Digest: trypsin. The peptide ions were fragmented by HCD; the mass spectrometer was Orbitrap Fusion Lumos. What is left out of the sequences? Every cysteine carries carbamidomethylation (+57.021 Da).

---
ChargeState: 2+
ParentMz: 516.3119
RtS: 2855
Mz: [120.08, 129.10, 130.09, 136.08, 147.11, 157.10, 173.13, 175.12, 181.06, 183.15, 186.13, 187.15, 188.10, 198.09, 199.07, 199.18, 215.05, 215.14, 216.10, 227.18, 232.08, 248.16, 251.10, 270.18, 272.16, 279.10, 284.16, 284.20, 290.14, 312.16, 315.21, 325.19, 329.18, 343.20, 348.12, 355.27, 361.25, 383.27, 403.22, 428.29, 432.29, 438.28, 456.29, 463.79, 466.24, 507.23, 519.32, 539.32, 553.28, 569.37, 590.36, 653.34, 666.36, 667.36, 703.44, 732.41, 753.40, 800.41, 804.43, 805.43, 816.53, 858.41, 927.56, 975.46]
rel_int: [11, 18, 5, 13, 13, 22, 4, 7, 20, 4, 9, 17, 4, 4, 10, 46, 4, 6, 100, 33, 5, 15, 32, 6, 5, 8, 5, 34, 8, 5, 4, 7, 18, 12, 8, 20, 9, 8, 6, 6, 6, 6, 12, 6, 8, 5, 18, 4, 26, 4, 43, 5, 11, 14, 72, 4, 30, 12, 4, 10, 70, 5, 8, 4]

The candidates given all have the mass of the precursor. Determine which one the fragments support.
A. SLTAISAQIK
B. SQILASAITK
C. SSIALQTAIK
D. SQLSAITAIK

Option B. Count the b and y ions that match: 1 for A, 10 for B, 2 for C and 6 for D.

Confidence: 99%
Assignments: 129.10 y1-H2O; 130.09 y1-NH3; 147.11 y1; 187.15 int IT-CO; 188.10 a2; 198.09 b2-H2O; 199.07 b2-NH3; 199.18 int IL-CO; 215.14 int IT; 216.10 b2; 227.18 int IL; 248.16 y2; 312.16 b3-NH3; 329.18 b3; 343.20 int LASA; 361.25 y3; 432.29 y4; 463.79 y9-H2O 2+; 519.32 y5; 590.36 y6; 703.44 y7; 816.53 y8; 927.56 y9-NH3